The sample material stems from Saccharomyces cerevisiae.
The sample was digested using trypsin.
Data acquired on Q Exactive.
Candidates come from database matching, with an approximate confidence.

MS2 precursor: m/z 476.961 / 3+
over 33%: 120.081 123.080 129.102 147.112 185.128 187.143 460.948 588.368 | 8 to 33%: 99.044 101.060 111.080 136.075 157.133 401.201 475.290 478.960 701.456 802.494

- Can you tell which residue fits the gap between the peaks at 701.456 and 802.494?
  It works out to 101.038, which fits threonine (T) (residue mass 101.048).

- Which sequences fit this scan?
  1) TDIALLTIINTIK: confident, 99%

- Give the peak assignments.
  [(129.102, "y1-H2O+"), (147.112, "y1+"), (401.201, "b4+"), (475.290, "y4+"), (588.368, "y5+"), (701.456, "y6+"), (802.494, "y7+")]

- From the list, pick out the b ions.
  b4.

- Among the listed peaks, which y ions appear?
  y1, y4, y5, y6 and y7.